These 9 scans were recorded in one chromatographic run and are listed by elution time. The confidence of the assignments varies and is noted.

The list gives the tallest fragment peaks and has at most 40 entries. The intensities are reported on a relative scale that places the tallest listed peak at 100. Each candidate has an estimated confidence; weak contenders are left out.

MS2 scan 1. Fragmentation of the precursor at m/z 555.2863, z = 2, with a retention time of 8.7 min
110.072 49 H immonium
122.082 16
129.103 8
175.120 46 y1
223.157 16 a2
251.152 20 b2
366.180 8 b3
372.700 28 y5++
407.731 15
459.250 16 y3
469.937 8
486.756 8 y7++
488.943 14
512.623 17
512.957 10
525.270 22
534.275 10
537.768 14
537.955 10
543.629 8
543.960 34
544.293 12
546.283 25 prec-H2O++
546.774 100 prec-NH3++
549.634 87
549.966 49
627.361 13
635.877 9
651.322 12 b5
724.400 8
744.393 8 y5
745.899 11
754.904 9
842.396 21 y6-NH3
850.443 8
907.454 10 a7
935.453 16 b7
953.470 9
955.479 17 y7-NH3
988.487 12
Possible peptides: {"HLDREHFR": "99%"}
Elemental formula: C48H72N18O13 | Bond coverage: 5 of 7 | Order taken from the database: R4-E5, H6-F7

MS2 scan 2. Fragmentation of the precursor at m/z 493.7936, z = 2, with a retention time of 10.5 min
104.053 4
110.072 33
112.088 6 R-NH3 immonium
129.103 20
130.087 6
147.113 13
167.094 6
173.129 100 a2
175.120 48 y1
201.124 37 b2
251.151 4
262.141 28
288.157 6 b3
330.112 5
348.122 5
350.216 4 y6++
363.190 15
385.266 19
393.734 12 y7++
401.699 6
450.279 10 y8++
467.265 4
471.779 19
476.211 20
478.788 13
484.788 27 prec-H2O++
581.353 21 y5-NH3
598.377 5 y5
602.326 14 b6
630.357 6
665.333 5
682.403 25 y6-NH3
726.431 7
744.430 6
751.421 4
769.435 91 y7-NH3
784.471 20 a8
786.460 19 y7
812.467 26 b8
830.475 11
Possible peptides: {"SLSTGRPLR": "99%"}
Elemental formula: C41H75N15O13 | Bond coverage: 6 of 8 | Order taken from the database: G5-R6, P7-L8

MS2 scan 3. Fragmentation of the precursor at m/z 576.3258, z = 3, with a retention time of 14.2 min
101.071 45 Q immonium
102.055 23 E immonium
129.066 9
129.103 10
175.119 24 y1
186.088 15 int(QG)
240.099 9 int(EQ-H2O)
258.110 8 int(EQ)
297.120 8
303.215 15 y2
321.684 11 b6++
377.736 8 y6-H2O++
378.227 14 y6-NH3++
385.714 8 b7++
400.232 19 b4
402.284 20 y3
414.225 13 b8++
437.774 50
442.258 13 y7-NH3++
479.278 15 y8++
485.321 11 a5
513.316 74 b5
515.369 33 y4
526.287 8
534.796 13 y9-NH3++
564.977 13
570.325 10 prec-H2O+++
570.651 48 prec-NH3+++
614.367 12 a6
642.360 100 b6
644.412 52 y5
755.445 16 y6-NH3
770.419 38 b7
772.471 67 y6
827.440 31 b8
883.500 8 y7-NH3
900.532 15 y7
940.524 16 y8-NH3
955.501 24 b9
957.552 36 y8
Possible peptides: {"RVSGLEQGQQELVKR": "99%"}
Elemental formula: C72H127N25O24 | Bond coverage: 11 of 14 | Order taken from the database: R1-G4

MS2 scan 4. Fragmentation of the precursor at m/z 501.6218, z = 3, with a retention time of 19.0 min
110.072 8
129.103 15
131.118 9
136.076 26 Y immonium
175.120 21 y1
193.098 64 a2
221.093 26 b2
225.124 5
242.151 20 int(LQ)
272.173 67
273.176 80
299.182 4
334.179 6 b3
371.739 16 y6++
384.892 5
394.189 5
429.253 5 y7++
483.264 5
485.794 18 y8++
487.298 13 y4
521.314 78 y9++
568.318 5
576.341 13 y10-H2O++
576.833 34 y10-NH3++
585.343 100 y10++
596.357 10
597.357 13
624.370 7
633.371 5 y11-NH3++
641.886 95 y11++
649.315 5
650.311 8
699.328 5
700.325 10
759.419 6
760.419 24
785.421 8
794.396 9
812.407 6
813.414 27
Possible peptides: {"GYLQAIDRVPSKR": "99%"}
Elemental formula: C66H111N21O19 | Bond coverage: 8 of 12 | Order taken from the database: G1-Y2, R8-V9, P10-K12

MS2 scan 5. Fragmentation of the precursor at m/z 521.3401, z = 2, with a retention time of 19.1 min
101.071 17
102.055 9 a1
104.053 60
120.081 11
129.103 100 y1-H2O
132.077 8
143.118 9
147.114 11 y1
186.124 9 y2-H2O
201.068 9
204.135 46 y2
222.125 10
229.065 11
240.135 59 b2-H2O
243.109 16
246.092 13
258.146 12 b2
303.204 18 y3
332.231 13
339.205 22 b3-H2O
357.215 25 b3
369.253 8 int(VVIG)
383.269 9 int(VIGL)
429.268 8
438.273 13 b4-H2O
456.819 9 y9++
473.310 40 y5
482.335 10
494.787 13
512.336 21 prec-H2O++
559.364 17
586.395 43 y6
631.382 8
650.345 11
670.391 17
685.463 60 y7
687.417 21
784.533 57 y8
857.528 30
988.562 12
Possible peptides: {"EKVVIGLVGK": "99%"}
Elemental formula: C48H88N12O13 | Bond coverage: 8 of 9 | Order taken from the database: G6-L7
Another precursor seems to contribute: MNQAEMGIQNLKGK, 3+, precursor 521.27. Ions: b2 246.092, y3 332.231, y6 687.417, y8 857.528, y9 988.562

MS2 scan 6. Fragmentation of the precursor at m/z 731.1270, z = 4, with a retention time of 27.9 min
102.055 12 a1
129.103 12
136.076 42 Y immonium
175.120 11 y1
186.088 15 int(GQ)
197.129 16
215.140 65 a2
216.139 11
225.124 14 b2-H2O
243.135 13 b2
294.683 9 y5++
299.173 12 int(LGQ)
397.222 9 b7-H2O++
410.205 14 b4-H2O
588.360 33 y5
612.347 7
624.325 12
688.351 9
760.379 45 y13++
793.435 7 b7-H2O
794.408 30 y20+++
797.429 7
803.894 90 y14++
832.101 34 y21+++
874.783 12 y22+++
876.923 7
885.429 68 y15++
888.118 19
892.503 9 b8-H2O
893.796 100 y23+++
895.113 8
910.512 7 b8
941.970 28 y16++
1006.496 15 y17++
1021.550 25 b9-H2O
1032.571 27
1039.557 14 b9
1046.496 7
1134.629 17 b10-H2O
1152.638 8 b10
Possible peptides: {"ELGQLNRVEIYSAGQYM[Oxidation]HLDGVTRR": "90%"}
Elemental formula: C125H201N39O40S | Bond coverage: 11 of 24 | Order taken from the database: E1-L2, N6-V8, A13-D20, G21-R24

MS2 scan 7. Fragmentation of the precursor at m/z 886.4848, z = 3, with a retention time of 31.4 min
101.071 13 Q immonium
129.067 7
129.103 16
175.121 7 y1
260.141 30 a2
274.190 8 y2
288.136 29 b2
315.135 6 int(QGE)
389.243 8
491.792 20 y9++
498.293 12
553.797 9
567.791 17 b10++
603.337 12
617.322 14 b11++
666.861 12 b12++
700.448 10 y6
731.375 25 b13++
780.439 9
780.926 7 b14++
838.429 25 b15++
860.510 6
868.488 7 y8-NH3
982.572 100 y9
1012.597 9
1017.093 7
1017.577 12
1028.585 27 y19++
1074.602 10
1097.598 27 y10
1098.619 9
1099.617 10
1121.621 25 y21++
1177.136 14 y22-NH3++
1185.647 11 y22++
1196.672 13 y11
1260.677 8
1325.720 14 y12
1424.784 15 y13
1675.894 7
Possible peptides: {"TWQGEPLKGHVVEVDPGQALLEVR": "90%"}
Elemental formula: C119H189N33O36 | Bond coverage: 12 of 23 | Order taken from the database: T1-W2, G4-E5, P6-H10, P16-Q18, A19-E22

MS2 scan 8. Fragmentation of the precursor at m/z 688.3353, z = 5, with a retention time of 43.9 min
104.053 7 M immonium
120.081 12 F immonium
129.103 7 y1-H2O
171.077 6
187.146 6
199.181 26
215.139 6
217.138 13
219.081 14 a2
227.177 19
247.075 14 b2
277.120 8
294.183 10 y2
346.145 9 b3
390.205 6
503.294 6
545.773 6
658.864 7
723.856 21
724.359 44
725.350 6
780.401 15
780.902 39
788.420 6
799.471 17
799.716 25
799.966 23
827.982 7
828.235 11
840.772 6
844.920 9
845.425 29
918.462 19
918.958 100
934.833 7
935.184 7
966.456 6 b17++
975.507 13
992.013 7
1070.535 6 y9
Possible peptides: {"DMVLTLEQMGFEIEASHHEVAPGQHEIDFK": "60%"}

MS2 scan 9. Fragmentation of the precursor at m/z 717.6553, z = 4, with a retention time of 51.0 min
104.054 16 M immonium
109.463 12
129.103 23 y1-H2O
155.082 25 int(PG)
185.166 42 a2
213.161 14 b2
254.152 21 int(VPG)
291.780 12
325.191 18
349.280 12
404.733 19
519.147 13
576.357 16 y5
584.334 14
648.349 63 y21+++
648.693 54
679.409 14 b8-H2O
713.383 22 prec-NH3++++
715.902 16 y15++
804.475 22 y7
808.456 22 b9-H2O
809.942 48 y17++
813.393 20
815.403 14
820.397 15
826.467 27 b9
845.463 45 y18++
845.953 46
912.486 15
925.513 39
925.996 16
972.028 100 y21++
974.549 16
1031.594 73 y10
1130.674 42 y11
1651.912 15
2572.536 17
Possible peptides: {"VIAGLAATEVPGVAGMSGGVVGGIVEMLGKK": "90%"}
Elemental formula: C126H219N33O38S2 | Bond coverage: 10 of 30 | Order taken from the database: V1-I2, A3-E9, P11-V13, G15-M16, S17-V20, G22-I24, V25-E26, M27-K31

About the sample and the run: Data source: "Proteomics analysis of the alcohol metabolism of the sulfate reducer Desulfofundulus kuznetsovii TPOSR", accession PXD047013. The analysed material came from Desulfofundulus sp. TPOSR. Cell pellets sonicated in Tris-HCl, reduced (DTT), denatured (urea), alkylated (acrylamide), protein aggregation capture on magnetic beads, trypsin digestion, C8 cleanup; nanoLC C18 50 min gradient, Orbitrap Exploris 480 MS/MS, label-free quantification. Recorded for this sample: strain: TPOSR (DSM 110707); genome: GCF_011393055.1; material: cells; treatment: lactate (20 mM) as electron donor; time: mid-exponential phase. Peptides were produced with trypsin as the protease. Acquisition: HCD on Orbitrap Exploris 480.